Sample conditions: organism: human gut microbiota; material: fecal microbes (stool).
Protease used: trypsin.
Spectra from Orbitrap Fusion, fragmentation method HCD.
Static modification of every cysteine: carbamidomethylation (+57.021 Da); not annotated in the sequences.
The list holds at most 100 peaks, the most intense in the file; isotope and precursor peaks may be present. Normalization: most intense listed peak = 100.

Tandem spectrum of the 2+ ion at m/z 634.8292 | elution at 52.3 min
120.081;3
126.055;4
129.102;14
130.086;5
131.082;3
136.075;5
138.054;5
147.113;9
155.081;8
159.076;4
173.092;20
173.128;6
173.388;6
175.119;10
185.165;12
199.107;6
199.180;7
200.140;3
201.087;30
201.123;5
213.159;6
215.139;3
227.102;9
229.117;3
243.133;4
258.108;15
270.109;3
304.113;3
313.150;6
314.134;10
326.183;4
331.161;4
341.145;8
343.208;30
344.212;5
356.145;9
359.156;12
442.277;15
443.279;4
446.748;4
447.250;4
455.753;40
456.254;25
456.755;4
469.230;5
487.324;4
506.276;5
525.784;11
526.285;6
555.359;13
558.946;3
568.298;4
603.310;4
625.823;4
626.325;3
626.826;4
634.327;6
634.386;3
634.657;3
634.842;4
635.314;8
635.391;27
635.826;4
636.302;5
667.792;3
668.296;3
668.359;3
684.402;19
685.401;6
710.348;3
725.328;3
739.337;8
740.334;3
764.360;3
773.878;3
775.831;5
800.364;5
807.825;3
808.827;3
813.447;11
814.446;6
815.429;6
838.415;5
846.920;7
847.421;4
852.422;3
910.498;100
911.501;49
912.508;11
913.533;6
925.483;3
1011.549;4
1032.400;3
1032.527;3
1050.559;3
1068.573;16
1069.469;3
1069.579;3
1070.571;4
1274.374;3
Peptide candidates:
* AEGTPEEIVPAR | 99%
PTMs: none | Elemental formula: C54H89N15O20 | Theoretical neutral mass: 1267.6408 Da | Precursor mass error: +2.4 ppm | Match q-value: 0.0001 | Measured neutral mass: 1267.644 Da | Order not fixed by the main ion series: A1-E2, P10-A11
Annotated peaks:
131.08,internal GT-CO
159.08,internal GT
173.09,a2
175.12,y1
185.17,internal IV-CO
199.11,internal TP
201.09,b2
213.16,internal IV
215.14,internal EI-CO
227.10,internal PE
243.13,internal EI
258.11,b3
326.18,y3-NH3
331.16,a4
341.15,b4-H2O
343.21,y3
344.21,y3 13C
356.15,internal PEE
359.16,b4
442.28,y4
443.28,y4 13C
446.75,y8-H2O²⁺
447.25,y8-H2O²⁺ 13C
455.75,y8²⁺
456.25,y8²⁺ 13C
456.76,y8²⁺ 13C2
469.23,internal PEEI
506.28,y9²⁺
525.78,y10-H2O²⁺
526.29,y10-H2O²⁺ 13C
555.36,y5
568.30,internal PEEIV
625.82,p-H2O²⁺
626.33,p-H2O²⁺ 13C
626.83,p-H2O²⁺ 13C2
684.40,y6
685.40,y6 13C
813.45,y7
814.45,y7 13C
910.50,y8
911.50,y8 13C
912.51,y8 13C2
1011.55,y9
1050.56,y10-H2O
1068.57,y10
1069.58,y10 13C